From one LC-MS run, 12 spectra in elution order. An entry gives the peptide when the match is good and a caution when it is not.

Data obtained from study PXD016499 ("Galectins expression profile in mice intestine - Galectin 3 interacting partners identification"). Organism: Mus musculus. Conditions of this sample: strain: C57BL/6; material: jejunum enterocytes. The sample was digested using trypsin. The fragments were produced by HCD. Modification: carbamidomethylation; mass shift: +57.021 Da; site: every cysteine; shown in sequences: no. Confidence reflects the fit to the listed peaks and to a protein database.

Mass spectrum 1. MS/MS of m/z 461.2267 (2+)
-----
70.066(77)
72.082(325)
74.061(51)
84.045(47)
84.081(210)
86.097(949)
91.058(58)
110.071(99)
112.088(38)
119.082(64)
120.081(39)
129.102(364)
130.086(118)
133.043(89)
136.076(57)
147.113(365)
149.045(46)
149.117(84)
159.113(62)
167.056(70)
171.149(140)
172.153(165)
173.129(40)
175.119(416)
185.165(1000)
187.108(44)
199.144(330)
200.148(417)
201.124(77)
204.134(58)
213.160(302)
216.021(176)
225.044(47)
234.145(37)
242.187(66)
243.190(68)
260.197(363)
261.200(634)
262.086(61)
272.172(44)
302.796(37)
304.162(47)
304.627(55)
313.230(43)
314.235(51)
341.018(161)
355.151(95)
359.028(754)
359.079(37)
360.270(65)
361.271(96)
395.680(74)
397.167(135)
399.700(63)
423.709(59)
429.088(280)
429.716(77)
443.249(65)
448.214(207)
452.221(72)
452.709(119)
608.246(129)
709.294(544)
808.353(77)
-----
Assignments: 175.12 -> y1 +R | 448.21 -> y4 +GTD | 608.25 -> y5 +C | 304.63 -> y5 2+ | 709.29 -> y6 +T | 355.15 -> y6 2+ | 213.16 -> b2 +IV | 395.68 -> y7-H2O 2+ | 185.17 -> a2 | 452.22 -> prec-H2O 2+ | 452.71 -> prec-NH3 2+ | 72.08 -> imm V | 74.06 -> imm T | 86.10 -> imm L/I | 112.09 -> imm R-NH3 | 133.04 -> imm C(cam)
Suggested sequence: IVTCGTDR
Est. probability: 0.99
Chemical formula: C36H64N12O14S | Species: Mus musculus | Precursor neutral mass: 920.439 Da

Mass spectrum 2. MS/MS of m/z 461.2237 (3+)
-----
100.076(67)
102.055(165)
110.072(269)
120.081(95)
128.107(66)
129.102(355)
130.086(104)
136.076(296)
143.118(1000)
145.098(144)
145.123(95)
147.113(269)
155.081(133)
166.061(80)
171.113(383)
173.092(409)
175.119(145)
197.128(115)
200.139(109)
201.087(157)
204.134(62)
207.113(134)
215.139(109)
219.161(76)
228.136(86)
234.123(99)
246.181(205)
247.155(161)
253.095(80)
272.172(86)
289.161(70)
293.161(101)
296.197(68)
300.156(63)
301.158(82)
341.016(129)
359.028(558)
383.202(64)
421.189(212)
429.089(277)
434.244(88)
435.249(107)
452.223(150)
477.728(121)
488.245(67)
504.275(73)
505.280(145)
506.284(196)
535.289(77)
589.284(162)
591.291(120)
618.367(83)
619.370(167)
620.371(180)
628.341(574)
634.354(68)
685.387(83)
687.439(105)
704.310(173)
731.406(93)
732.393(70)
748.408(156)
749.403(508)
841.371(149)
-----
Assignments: 175.12 -> y1 +R | 289.16 -> y3 +GG | 452.22 -> y4 +Y | 589.28 -> y5 +H | 704.31 -> y6 +D | 841.37 -> y7 +H | 421.19 -> y7 2+ | 477.73 -> y8 2+ +L | 591.29 -> y10 2+ +NL | 201.09 -> b2 +AE | 173.09 -> a2 | 102.06 -> imm E | 110.07 -> imm H | 136.08 -> imm Y
Suggested sequence: AENLLHDHYGGR
Est. probability: 0.99
Chemical formula: C59H88N20O19 | Species: Mus musculus | Precursor neutral mass: 1380.649 Da

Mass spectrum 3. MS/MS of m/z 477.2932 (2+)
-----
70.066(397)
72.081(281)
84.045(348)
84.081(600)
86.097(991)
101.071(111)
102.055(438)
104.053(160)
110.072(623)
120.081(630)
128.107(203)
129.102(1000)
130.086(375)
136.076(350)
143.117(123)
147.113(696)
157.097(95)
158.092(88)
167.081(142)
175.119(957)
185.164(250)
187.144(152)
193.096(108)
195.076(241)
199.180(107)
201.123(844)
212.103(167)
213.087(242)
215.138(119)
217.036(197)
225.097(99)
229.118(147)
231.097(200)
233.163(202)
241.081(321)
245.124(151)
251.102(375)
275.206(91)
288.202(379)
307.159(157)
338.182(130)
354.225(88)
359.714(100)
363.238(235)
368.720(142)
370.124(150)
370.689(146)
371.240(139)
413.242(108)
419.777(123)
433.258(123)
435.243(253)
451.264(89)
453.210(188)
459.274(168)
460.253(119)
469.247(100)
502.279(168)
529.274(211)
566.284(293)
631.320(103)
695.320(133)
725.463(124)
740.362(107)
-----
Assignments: 147.11 -> y1 +K | 275.21 -> y2 +K | 725.46 -> y6 | 363.24 -> y6 2+ | 419.78 -> y7 2+ +L | 229.12 -> b2 +DL | 453.21 -> b4 +SH | 566.28 -> b5 +I | 129.10 -> y1-H2O | 130.09 -> y1-NH3 | 354.23 -> y6-H2O 2+ | 201.12 -> a2 | 338.18 -> internal LSH | 451.26 -> internal LSHI | 84.08 -> imm K-NH3 | 86.10 -> imm L/I | 110.07 -> imm H
Suggested sequence: DLSHILKK
Est. probability: 0.99
Chemical formula: C43H76N12O12 | Species: Mus musculus | Precursor neutral mass: 952.572 Da

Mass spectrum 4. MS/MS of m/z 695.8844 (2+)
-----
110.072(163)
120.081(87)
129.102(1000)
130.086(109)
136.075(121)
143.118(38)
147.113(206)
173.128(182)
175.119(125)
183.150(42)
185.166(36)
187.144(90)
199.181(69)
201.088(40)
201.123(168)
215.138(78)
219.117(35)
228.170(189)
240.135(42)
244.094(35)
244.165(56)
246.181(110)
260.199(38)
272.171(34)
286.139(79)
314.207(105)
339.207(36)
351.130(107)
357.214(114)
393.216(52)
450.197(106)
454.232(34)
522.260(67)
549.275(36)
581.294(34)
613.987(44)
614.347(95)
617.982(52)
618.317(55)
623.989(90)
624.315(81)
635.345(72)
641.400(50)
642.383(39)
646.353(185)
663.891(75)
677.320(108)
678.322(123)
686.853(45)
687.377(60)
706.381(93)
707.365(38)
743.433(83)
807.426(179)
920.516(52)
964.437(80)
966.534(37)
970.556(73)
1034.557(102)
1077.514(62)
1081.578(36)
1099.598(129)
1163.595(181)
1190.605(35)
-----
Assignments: 147.11 -> y1 +K | 246.18 -> y2 +V | 393.22 -> y3 +M(ox) | 522.26 -> y4 +E | 635.35 -> y5 +L | 706.38 -> y6 +A | 807.43 -> y7 +T | 920.52 -> y8 +L | 1034.56 -> y9 +N | 1163.60 -> y10 +E | 646.35 -> y11 2+ +K | 228.17 -> b2 +VK | 357.21 -> b3 +E | 129.10 -> y1-H2O | 130.09 -> y1-NH3 | 618.32 -> y5-NH3 | 642.38 -> y6-CH4SO | 743.43 -> y7-CH4SO | 970.56 -> y9-CH4SO | 1099.60 -> y10-CH4SO | 614.35 -> y11-CH4SO 2+ | 339.21 -> b3-H2O | 454.23 -> b4-NH3 | 687.38 -> prec-NH3 2+
Suggested sequence: VKENLTALEM(ox)VK
Est. probability: 0.99
Chemical formula: C60H107N15O20S | Species: Mus musculus | Precursor neutral mass: 1389.754 Da

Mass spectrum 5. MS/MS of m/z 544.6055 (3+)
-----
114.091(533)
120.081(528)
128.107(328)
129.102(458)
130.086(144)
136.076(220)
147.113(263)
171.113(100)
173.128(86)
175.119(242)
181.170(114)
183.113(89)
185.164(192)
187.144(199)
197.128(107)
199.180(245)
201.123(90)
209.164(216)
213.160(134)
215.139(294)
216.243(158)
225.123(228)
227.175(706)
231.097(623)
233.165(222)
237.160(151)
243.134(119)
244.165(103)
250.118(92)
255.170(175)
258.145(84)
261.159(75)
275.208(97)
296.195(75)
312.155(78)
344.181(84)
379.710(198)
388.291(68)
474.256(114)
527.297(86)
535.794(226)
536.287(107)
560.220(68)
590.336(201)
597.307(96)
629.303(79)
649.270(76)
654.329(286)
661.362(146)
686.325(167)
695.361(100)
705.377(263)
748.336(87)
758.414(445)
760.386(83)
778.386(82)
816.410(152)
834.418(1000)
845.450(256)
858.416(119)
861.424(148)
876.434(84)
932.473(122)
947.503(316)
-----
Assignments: 175.12 -> y1 +R | 947.50 -> y8 | 474.26 -> y8 2+ | 629.30 -> y10 2+ +YM(ox) | 686.33 -> y11 2+ +N | 261.16 -> b2 +LF | 597.31 -> y10-CH4SO 2+ | 654.33 -> y11-CH4SO 2+ | 233.17 -> a2 | 120.08 -> imm F | 136.08 -> imm Y
Suggested sequence: LFNYM(ox)YSTAPRPR
Est. probability: 0.90
Chemical formula: C74H110N20O20S | Species: Mus musculus | Precursor neutral mass: 1630.795 Da

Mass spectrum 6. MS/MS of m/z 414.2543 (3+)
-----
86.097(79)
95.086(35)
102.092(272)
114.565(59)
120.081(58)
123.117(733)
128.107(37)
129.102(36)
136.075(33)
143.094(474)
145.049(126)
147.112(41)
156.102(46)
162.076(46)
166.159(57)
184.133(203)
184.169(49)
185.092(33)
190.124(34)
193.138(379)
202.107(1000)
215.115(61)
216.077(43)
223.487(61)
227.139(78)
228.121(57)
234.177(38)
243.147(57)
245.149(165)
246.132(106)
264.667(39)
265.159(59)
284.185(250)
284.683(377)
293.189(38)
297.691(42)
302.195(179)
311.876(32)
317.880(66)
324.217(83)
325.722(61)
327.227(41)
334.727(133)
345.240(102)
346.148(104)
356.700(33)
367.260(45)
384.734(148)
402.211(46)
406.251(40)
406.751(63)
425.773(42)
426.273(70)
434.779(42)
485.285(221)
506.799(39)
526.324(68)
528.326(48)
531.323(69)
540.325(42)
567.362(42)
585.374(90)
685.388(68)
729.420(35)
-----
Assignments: 531.32 -> y5 | 540.33 -> b5 | 215.12 -> y2-NH3 | 86.10 -> imm L/I
Suggested sequence: GRVINVASVLGR
Est. probability: 0.60
Precursor neutral mass: 1239.741 Da

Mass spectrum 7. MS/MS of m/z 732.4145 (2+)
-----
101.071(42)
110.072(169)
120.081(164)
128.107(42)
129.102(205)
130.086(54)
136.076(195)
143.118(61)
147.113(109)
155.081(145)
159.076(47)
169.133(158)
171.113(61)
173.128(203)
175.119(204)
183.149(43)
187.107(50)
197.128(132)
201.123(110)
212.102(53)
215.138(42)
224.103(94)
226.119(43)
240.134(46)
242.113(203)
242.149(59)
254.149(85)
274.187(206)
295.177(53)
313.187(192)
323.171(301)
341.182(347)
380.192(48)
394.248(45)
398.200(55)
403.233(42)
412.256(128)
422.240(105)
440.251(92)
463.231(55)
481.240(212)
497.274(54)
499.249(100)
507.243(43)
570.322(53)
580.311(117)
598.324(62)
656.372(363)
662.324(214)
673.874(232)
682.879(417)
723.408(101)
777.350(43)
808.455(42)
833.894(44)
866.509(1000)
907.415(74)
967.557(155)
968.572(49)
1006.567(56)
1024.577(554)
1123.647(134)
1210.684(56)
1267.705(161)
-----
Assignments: 175.12 -> y1 +R | 274.19 -> y2 +V | 403.23 -> y3 +E | 656.37 -> y6 +PGV | 866.51 -> y8 +PL | 967.56 -> y9 +T | 1024.58 -> y10 +G | 1123.65 -> y11 +V | 1210.68 -> y12 +S | 1267.71 -> y13 +G | 682.88 -> y14 2+ +P | 197.13 -> b2 +VP | 254.15 -> b3 +G | 341.18 -> b4 +S | 440.25 -> b5 +V | 497.27 -> b6 +G | 598.32 -> b7 +T | 808.46 -> b9 +PL | 1006.57 -> y10-H2O | 673.87 -> y14-H2O 2+ | 323.17 -> b4-H2O | 422.24 -> b5-H2O | 580.31 -> b7-H2O | 169.13 -> a2 | 313.19 -> a4 | 412.26 -> a5 | 570.32 -> a7 | 723.41 -> prec-H2O 2+ | 155.08 -> internal PG | 159.08 -> internal GT | 187.11 -> internal SV | 224.10 -> internal PGS-H2O | 242.11 -> internal PGS | 398.20 -> internal PGSVG | 499.25 -> internal PGSVGT
Suggested sequence: VPGSVGTPLPGVEVR
Est. probability: 0.99
Chemical formula: C65H110N18O20 | Species: Mus musculus | Precursor neutral mass: 1462.814 Da

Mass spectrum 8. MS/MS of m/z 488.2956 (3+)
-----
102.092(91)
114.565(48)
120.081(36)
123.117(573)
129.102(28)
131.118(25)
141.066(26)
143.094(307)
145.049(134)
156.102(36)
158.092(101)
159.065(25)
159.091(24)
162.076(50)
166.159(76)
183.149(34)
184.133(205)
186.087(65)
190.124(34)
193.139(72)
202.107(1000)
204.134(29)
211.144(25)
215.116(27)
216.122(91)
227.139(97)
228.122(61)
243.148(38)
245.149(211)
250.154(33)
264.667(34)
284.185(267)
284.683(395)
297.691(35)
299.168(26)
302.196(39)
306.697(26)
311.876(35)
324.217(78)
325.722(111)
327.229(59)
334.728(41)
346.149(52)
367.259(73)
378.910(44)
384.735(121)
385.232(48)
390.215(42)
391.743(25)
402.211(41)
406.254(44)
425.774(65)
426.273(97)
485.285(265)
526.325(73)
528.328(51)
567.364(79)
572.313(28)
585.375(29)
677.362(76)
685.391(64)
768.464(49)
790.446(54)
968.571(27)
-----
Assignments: 572.31 -> y5 | 685.39 -> y6 +L | 158.09 -> y1-NH3 | 215.12 -> y2-NH3
Suggested sequence: LQPIVNLLPDKGR
Est. probability: 0.60
Precursor neutral mass: 1461.865 Da

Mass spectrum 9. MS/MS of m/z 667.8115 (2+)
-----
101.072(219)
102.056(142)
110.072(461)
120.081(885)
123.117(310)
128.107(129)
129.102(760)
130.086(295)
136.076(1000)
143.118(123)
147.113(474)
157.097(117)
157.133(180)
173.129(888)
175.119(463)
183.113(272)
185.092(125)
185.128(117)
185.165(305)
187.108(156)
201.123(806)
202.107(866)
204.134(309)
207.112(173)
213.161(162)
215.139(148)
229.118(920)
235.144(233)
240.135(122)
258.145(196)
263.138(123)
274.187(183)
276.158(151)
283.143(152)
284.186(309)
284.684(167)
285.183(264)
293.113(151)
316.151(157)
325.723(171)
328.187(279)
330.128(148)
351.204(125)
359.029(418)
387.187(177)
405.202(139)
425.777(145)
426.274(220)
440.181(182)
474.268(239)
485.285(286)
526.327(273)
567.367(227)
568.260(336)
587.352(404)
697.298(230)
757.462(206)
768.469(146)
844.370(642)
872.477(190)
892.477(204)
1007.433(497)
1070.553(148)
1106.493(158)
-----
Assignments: 147.11 -> y1 +K | 276.16 -> y2 +E | 405.20 -> y3 +E | 568.26 -> y4 +Y | 697.30 -> y5 +E | 844.37 -> y6 +F | 1007.43 -> y7 +Y | 1106.49 -> y8 +V | 229.12 -> b2 +LD | 328.19 -> b3 +V | 129.10 -> y1-H2O | 130.09 -> y1-NH3 | 258.15 -> y2-H2O | 387.19 -> y3-H2O | 201.12 -> a2 | 440.18 -> internal YFE | 102.06 -> imm E | 120.08 -> imm F | 136.08 -> imm Y
Suggested sequence: LDVYFEYEEK
Est. probability: 0.99
Chemical formula: C63H87N11O21 | Species: Mus musculus | Precursor neutral mass: 1333.608 Da
Likely also present: SLDM(ox)DGIIAEVR [z=2] - 175.12 -> y1 | 274.19 -> y2 | 316.15 -> b3 | 474.27 -> y4 | 587.35 -> y5 | 872.48 -> y8

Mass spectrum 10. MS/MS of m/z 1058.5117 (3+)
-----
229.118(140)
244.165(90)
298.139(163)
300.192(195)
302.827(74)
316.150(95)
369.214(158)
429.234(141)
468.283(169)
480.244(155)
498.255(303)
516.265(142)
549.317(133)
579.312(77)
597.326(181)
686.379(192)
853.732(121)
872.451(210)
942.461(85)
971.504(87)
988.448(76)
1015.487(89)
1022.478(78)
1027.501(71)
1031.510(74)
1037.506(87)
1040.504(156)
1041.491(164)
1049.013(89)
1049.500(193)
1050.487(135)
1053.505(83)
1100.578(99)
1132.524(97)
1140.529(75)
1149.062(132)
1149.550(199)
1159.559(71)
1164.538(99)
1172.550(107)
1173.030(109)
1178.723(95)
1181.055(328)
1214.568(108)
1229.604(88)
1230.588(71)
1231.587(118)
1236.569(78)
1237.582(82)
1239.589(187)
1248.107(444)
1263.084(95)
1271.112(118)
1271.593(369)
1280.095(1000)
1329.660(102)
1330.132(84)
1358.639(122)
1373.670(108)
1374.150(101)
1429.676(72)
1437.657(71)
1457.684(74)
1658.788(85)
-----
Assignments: 549.32 -> y4 | 686.38 -> y5 +H | 872.45 -> y6 +W | 971.50 -> y7 +V | 1100.58 -> y8 +E | 1229.60 -> y9 +E | 1358.64 -> y10 +E | 1658.79 -> y13 +SNV | 1015.49 -> y16 2+ +NKE | 1132.52 -> y18 2+ +SM(ox) | 1181.06 -> y19 2+ +P | 1231.59 -> y20 2+ +T | 1280.10 -> y21 2+ +P | 1329.66 -> y22 2+ +V | 1437.66 -> y24 2+ +ES | 300.19 -> b3 +SLV | 429.23 -> b4 +E | 516.27 -> b5 +S | 1037.51 -> b19 2+ | 1172.55 -> y19-NH3 2+ | 1248.11 -> y21-CH4SO 2+ | 1271.11 -> y21-H2O 2+ | 1271.59 -> y21-NH3 2+ | 498.26 -> b5-H2O | 597.33 -> b6-H2O | 229.12 -> internal VE | 298.14 -> internal VES-H2O | 316.15 -> internal VES
Suggested sequence: SLVESVPTPSM(ox)NKESNVEEEVWHFLRN
Est. probability: 0.99
Chemical formula: C138H213N37O47S | Species: Mus musculus | Precursor neutral mass: 3172.513 Da

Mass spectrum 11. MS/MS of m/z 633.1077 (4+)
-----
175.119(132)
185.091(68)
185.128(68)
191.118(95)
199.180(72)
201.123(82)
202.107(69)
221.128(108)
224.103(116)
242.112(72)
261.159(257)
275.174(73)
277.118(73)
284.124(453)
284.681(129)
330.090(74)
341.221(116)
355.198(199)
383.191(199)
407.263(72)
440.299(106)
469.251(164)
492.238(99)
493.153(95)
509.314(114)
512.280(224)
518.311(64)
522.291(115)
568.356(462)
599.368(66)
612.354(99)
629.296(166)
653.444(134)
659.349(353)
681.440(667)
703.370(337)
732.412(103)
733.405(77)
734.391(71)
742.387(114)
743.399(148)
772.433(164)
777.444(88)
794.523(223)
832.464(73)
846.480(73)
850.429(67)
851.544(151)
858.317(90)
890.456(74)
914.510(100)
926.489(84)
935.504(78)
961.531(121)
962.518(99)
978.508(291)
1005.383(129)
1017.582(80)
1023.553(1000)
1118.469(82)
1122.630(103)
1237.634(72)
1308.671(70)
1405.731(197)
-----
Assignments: 175.12 -> y1 +R | 492.24 -> y3 +WM | 629.30 -> y4 +H | 742.39 -> y5 +L | 1023.55 -> y8 +PAL | 512.28 -> y8 2+ | 1122.63 -> y9 +V | 1405.73 -> y12 +PAD | 703.37 -> y12 2+ | 469.25 -> y12 3+ | 440.30 -> b4 | 568.36 -> b5 +Q | 284.68 -> b5 2+ | 681.44 -> b6 +L | 341.22 -> b6 2+ | 794.52 -> b7 +L | 851.54 -> b8 +G | 653.44 -> a6 | 185.13 -> internal AL | 284.12 -> internal PAD | 383.19 -> internal PADV
Suggested sequence: RAVLQLLGTTAPADVPALLHWMR
Est. probability: 0.99
Chemical formula: C115H189N33O29S | Species: Mus musculus | Precursor neutral mass: 2528.402 Da

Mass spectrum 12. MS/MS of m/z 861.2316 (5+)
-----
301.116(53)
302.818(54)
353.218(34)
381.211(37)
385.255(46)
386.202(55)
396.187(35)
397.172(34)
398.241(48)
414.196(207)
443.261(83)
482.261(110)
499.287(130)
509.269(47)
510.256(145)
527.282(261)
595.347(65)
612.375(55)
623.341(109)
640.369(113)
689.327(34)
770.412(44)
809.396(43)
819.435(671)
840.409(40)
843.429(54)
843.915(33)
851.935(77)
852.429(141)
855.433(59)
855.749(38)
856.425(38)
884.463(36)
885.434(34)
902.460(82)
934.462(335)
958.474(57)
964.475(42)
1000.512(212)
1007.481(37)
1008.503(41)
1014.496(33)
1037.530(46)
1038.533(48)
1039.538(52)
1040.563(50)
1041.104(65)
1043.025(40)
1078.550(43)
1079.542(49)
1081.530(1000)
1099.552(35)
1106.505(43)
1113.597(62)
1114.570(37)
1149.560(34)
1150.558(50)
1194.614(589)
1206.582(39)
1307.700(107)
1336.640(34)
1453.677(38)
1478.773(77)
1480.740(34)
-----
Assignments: 443.26 -> y4 | 689.33 -> y6 +MD | 1000.51 -> y9 +PTI | 1113.60 -> y10 +L | 809.40 -> b14 2+ | 1043.03 -> b19 2+
Suggested sequence: HPQELMASKDFHPVPSIIGINNDEYGWILPTIMDPAQK
Est. probability: 0.60
Precursor neutral mass: 4301.122 Da
Likely also present: IEGNLIFDPSSYLPR [z=2] - 385.26 -> y3 | 414.20 -> b4 | 527.28 -> b5 | 640.37 -> b6 | 819.44 -> y7 | 902.46 -> b8 | 934.46 -> y8 | 1081.53 -> y9 | 1194.61 -> y10 | 1307.70 -> y11 | 1336.64 -> b12 | 1478.77 -> y13